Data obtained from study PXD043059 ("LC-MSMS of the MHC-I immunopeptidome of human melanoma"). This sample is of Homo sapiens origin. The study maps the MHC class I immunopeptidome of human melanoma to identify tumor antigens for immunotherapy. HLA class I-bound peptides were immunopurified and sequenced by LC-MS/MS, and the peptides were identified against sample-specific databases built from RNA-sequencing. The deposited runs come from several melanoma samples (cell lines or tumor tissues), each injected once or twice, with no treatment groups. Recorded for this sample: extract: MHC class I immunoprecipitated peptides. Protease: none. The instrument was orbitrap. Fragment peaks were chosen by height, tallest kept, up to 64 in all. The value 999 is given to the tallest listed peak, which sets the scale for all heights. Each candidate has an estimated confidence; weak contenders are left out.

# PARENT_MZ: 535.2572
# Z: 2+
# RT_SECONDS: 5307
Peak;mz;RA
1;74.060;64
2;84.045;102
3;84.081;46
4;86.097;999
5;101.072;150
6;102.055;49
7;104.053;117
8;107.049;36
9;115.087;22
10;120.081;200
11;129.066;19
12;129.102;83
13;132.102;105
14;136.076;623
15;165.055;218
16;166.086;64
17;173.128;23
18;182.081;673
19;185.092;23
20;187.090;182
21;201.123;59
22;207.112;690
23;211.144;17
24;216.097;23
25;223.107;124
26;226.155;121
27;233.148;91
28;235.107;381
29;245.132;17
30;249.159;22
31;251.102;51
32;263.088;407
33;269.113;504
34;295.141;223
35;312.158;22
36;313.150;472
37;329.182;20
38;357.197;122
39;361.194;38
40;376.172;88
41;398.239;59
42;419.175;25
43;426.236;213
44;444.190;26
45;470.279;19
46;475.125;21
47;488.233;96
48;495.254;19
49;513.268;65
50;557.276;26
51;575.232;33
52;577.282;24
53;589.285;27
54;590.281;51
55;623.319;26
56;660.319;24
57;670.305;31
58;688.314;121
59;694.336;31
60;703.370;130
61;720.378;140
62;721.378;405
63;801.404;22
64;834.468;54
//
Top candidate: MMIPSQISY 0.98
Mass error: +1.4 ppm; Bonds covered: 5 of 8; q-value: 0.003
Fragment matches:
y1 182.081
y2 269.113
y6 694.336
b2 263.088
b3 376.172
b6 688.314
b7 801.404
y2-H2O 251.102
b6-H2O 670.305
a6 660.319
int(IS-CO) 173.128
int(PS) 185.092
int(IS) 201.123
int(IP) 211.144
int(SQ) 216.097
int(MI) 245.132
int(PSQ-H2O) 295.141
int(PSQ) 313.150
int(SQI) 329.182
int(IPSQ) 426.236
int(PSQIS) 513.268
immonium Q-NH3 84.045
immonium L/I 86.097
immonium Q 101.072
immonium M 104.053
immonium Y 136.076